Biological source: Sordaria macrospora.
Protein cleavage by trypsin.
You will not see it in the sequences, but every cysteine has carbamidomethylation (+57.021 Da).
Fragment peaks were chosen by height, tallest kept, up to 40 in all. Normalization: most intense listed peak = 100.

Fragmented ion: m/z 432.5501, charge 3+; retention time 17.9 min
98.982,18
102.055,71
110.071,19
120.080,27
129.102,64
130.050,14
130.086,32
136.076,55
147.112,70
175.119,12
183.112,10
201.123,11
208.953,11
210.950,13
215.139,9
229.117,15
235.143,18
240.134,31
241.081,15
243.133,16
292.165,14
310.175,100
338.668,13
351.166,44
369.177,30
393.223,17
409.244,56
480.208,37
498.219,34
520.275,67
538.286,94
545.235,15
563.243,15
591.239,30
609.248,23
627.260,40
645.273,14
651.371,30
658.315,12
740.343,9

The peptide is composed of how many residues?
The peptide is 10 residues long.

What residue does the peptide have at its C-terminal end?
Lysine, K.

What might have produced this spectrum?
EKEEELEVYK (high)

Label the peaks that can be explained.
147.112: y1
310.175: y2
409.244: y3
538.286: y4
651.371: y5
645.273: b5
129.102: y1-H2O
130.086: y1-NH3
292.165: y2-H2O
520.275: y4-H2O
240.134: b2-H2O
369.177: b3-H2O
498.219: b4-H2O
627.260: b5-H2O
740.343: b6-H2O
102.055: a1
201.123: internal EV-CO
215.139: internal EL-CO
229.117: internal EV
243.133: internal EL
136.076: imm. Y

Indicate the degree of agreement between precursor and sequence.
Compared with the calculated m/z (432.5504), the error amounts to -0.6 ppm.

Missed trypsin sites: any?
1 missed: after K2.

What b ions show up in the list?
b5.